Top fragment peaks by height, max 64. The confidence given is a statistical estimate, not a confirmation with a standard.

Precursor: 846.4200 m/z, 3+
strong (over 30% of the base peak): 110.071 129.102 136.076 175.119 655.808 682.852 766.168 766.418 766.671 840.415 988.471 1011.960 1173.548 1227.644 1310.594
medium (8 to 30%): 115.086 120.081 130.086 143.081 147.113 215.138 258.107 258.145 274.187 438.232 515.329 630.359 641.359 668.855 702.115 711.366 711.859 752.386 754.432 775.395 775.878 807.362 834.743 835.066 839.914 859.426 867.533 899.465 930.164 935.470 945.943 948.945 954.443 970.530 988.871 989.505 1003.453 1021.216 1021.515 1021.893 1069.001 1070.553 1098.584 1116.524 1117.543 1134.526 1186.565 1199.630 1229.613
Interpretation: LREIELLCQEHGQENDDLVQR
Posterior probability: 99%
Other candidates: none found
Chemical formula: C105H173N33O38S
Calculated mass: 2536.2340 Da
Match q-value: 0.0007
Observed mass: 2536.238 Da
Residues whose order the peaks leave open: L1-R2, E3-E5, N15-D16, L18-Q20
Labelled peaks:
* 1173.548 = y10
* 110.071 = immonium H
* 840.415 = precursor-18^3+
* 1227.644 = b10
* 655.808 = y11^2+
* 1011.960 = b17^2+
* 988.471 = y8
* 682.852 = b11^2+
* 1310.594 = y11
* 175.119 = y1
* 515.329 = y4
* 711.366 = b12^2+
* 1116.524 = y9
* 775.395 = b13^2+
* 258.107 = internal QE
* 859.426 = y7
* 630.359 = y5
* 867.533 = b7
* 954.443 = b16^2+
* 754.432 = b6
* 839.914 = b14^2+
* 970.530 = b8
* 641.359 = b5
* 948.945 = y16^2+
* 1098.584 = b9
* 1134.526 = y19^2+
* 945.943 = b16-17^2+
* 1003.453 = b17-17^2+

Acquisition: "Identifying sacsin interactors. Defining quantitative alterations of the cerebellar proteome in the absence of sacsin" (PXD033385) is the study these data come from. The study covers Homo sapiens and Mus musculus. Sample details: strain: C57BL/6; material: cerebellum; genotype: wild type; extract: whole tissue lysate (8 M urea); method: Orbitrap Exploris 480. Protease: trypsin. Fragmentation | HCD.